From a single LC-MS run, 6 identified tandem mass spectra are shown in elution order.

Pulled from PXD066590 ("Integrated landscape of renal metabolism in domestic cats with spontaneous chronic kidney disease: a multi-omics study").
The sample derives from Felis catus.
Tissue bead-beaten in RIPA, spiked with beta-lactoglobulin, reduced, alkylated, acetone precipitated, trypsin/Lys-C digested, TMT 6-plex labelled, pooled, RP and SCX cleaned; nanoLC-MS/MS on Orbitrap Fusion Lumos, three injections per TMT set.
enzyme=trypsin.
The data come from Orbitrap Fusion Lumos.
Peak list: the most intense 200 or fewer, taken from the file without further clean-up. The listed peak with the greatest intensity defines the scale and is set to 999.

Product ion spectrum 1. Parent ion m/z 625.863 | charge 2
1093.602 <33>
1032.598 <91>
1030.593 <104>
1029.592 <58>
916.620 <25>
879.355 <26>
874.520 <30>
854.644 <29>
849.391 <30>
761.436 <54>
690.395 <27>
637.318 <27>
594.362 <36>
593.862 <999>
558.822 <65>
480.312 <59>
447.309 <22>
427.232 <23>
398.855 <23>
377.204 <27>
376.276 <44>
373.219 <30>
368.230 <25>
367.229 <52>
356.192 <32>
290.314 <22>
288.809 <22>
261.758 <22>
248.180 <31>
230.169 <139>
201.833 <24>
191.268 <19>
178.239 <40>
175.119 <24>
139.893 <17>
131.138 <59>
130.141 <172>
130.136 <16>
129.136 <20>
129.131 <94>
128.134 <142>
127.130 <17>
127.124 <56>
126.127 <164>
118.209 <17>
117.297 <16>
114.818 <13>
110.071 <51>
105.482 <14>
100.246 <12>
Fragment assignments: y1 +K(tmt) 376.276, y4 +EQG 690.395, y5 +A 761.436, y6 +L 874.520, b1 +(tmt)-M(ox) 377.204, precursor-CH4SO²⁺ 593.862, whole tag 230.169, reporter ion 126.127, reporter ion 127.124, reporter ion 127.130, reporter ion 128.134, reporter ion 129.131, reporter ion 129.136, reporter ion 130.136, reporter ion 130.141, reporter ion 131.138, precursor-CH4SO²⁺ isotope 594.362
Sequences that fit:
- (tmt)-M(ox)LAEQGK(tmt): 0.90
Cleavages seen: 4 of 6 | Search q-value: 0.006

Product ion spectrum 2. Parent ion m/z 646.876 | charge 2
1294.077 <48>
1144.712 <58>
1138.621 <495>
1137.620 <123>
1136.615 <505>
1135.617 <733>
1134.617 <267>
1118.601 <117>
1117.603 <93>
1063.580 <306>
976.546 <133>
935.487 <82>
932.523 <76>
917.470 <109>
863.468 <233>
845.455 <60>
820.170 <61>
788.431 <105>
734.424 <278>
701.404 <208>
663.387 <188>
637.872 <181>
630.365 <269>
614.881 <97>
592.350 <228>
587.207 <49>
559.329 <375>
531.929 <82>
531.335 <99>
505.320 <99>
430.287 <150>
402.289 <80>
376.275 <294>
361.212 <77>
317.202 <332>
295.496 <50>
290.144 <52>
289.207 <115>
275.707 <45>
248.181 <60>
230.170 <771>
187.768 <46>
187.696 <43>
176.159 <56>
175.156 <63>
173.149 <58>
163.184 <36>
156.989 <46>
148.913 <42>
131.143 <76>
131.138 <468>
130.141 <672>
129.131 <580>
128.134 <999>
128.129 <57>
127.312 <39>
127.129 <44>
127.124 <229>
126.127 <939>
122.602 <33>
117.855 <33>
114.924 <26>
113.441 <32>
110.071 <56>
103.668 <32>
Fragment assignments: y1 +K(tmt) 376.275, y2 +E 505.320, y3 +S 592.350, y4 +A 663.387, y5 +A 734.424, y6 +E 863.468, y7 +L 976.546, b1 +(tmt)-S 317.202, b2 +L 430.287, b3 +E 559.329, b4 +A 630.365, b5 +A 701.404, b6 +S 788.431, b7 +E 917.470, y6-H2O 845.455, a1 289.207, a2 402.289, a3 531.335, precursor-H2O²⁺ 637.872, whole tag 230.170, reporter ion 126.127, reporter ion 127.124, reporter ion 127.129, reporter ion 128.129, reporter ion 128.134, reporter ion 129.131, reporter ion 130.141, reporter ion 131.138, reporter ion 131.143
Sequences that fit:
- (tmt)-SLEAASEK(tmt): 0.99
Cleavages seen: 7 of 7 | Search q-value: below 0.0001

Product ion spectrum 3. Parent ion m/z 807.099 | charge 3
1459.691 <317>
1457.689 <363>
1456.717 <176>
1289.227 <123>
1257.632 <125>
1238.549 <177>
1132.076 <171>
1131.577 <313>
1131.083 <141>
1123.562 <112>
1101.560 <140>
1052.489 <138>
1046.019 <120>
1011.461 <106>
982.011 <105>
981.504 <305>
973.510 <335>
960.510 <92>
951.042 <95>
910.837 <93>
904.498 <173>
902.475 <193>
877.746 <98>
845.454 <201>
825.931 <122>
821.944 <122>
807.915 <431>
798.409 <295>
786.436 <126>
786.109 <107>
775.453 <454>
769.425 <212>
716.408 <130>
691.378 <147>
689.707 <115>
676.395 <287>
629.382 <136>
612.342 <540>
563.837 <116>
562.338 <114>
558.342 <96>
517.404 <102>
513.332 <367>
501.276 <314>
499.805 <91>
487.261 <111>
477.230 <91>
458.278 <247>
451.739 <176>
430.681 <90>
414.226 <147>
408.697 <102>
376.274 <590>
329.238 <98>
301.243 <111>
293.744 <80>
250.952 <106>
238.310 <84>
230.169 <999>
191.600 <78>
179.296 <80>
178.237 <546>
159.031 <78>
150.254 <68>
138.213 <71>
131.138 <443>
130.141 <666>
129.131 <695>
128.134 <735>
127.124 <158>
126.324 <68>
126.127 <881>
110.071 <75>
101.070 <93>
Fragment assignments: y5 501.276, y14²⁺ 825.931, y17²⁺ +PVD 981.504, y18²⁺ +E 1046.019, b1 +(tmt)-V 329.238, b2 +E 458.278, b5 +PVD 769.425, b12²⁺ 821.944, a1 301.243, whole tag 230.169, reporter ion 126.127, reporter ion 127.124, reporter ion 128.134, reporter ion 129.131, reporter ion 130.141, reporter ion 131.138, y17²⁺ isotope 982.011
Sequences that fit:
- (tmt)-VEPVDASGTEK(tmt)AFEPATGR: 0.90
Cleavages seen: 5 of 18 | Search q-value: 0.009
Likely also present: (tmt)-AIGSASEGAQSSLQEVYHK(tmt) [z=3] - y1 376.274, y2 513.332, b4 558.342, b5 629.382, y3 676.395, b6 716.408, b7 845.454, b8 902.475, y5 904.498, b9 973.510, b10 1101.560

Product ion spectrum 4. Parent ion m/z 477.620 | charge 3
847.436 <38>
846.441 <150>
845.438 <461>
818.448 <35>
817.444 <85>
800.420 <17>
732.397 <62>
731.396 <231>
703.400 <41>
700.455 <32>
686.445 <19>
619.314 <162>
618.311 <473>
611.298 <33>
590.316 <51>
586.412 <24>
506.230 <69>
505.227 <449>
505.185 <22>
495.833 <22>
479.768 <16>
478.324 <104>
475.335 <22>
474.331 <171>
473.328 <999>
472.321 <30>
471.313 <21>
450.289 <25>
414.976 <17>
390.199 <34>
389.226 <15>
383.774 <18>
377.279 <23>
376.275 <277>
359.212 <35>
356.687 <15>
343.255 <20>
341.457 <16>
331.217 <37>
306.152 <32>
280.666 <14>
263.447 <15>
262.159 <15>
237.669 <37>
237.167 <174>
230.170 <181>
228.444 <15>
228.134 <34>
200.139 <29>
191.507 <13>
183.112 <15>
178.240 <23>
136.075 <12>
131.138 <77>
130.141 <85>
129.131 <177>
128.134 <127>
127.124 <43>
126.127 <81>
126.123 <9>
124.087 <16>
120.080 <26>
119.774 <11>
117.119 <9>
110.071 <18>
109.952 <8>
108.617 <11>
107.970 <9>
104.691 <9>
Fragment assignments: y1 +K(tmt) 376.275, y2 +P 473.328, y2²⁺ 237.167, y3 +I 586.412, y4 +N 700.455, b1 +(tmt)-C(cam) 390.199, b2 +D 505.227, b3 +L 618.311, b4 +I 731.396, b5 +N 845.438, a3 590.316, a4 703.400, a5 817.444, internal-IN-CO 200.139, internal-IN 228.134, whole tag 230.170, reporter ion 126.123, reporter ion 126.127, reporter ion 127.124, reporter ion 128.134, reporter ion 129.131, reporter ion 130.141, reporter ion 131.138, y2²⁺ isotope 237.669, y1 isotope 377.279, y2 isotope 474.331, y2 2nd isotope 475.335, b2 isotope 506.230, b3 isotope 619.314, b4 isotope 732.397, a5 isotope 818.448, b5 isotope 846.441
Sequences that fit:
- (tmt)-C(cam)DLINIPK(tmt): 0.99
Cleavages seen: 7 of 7 | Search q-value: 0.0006

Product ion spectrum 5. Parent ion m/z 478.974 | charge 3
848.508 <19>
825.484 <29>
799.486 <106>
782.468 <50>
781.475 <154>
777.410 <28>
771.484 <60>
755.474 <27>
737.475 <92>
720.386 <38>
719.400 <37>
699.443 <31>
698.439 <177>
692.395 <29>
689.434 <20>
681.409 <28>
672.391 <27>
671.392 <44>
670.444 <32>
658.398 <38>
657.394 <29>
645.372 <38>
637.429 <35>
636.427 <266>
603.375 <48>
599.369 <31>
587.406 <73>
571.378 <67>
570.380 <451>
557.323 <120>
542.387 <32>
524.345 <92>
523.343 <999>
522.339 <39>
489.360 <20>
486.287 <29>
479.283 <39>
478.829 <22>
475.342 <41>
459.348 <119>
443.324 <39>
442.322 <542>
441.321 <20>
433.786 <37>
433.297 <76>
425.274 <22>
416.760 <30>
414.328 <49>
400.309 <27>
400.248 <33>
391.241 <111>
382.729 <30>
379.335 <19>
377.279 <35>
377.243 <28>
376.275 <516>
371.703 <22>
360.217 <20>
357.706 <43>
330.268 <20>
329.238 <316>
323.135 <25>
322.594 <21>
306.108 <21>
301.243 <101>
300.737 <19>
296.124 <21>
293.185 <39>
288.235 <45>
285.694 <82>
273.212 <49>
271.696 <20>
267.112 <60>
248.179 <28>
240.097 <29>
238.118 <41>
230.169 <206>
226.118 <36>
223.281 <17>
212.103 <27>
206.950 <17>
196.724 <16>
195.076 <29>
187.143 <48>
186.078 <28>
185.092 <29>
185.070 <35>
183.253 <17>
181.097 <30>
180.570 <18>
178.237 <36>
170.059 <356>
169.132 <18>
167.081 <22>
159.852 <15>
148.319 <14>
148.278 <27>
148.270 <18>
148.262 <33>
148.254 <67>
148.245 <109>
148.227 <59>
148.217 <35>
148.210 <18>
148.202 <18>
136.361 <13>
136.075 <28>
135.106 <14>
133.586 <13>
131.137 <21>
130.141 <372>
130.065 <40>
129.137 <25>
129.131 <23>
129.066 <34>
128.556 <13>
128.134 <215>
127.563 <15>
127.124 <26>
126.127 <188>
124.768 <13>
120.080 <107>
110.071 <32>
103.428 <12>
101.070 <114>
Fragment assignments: y1 +K(tmt) 376.275, y2 +F 523.343, y3 +L 636.427, y4 +T 737.475, b1 +(tmt)-V 329.238, b2 +I 442.322, b3 +Q 570.380, b4 +Q 698.439, b5 +T 799.486, y5-NH3 848.508, b4-NH3 681.409, b5-H2O 781.475, a1 301.243, a2 414.328, a3 542.387, a4 670.444, imm. Q 101.070, imm. F 120.080, whole tag 230.169, reporter ion 126.127, reporter ion 127.124, reporter ion 128.134, reporter ion 129.131, reporter ion 129.137, reporter ion 130.141, reporter ion 131.137, y1 isotope 377.279, b2 isotope 443.324, y2 isotope 524.345, b3 isotope 571.378, y3 isotope 637.429, b4 isotope 699.443
Sequences that fit:
- (tmt)-VIQQTLFK(tmt): 0.99
Cleavages seen: 7 of 7 | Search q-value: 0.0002

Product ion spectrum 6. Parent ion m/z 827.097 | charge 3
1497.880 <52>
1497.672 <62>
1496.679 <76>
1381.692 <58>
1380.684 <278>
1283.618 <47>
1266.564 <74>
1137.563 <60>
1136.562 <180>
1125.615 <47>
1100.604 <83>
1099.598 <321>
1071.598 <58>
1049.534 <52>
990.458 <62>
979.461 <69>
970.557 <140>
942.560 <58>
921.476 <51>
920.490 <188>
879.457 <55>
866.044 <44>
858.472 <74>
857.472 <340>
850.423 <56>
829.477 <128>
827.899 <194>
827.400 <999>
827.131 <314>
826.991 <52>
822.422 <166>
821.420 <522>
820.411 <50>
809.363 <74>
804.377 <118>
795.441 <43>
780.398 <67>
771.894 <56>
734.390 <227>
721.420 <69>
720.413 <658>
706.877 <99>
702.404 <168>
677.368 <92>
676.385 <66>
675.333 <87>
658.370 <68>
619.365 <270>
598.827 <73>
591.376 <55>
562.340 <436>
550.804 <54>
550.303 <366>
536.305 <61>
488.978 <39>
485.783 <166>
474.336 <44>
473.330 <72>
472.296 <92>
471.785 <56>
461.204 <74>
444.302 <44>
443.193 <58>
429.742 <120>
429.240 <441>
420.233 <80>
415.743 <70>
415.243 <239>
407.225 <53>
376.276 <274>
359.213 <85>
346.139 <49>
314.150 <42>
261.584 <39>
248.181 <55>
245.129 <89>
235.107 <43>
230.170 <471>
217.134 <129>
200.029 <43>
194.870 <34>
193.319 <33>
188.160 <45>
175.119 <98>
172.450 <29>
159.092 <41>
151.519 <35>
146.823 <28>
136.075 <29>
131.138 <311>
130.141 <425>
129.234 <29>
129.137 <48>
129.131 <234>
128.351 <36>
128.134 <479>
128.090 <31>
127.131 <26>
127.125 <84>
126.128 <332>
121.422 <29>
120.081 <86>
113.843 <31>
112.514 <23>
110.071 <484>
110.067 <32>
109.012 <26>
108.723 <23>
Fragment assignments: y1 +K(tmt) 376.276, y3 +GE 562.340, y4 +D 677.368, y5 +G 734.390, y6 +S 821.420, y7 +V 920.490, y8 +E 1049.534, y9 +S 1136.562, y11 +PF 1380.684, b1 +(tmt)-E 359.213, b2 +I 472.296, b3 +F 619.365, b4 +T 720.413, b5 +H 857.472, b5²⁺ 429.240, b6 +L 970.557, b6²⁺ 485.783, b7 +E 1099.598, b7²⁺ 550.303, b8²⁺ +P 598.827, b11²⁺ +FSE 780.398, b4-H2O 702.404, b5-H2O²⁺ 420.233, b10-H2O²⁺ 706.877, a2 444.302, a3 591.376, a5 829.477, a6 942.560, a7 1071.598, internal-PF-CO 217.134, internal-FS 235.107, internal-PF 245.129, internal-EPFS 461.204, imm. H 110.071, imm. F 120.081, whole tag 230.170, reporter ion 126.128, reporter ion 127.125, reporter ion 127.131, reporter ion 128.134, reporter ion 129.131, reporter ion 129.137, reporter ion 130.141, reporter ion 131.138, b5²⁺ isotope 429.742, b7²⁺ isotope 550.804, b4 isotope 721.420, y6 isotope 822.422, b5 isotope 858.472, b7 isotope 1100.604, y9 isotope 1137.563, y11 isotope 1381.692
Sequences that fit:
- (tmt)-EIFTHLEPFSEVSGDGEK(tmt): 0.99
Cleavages seen: 16 of 17 | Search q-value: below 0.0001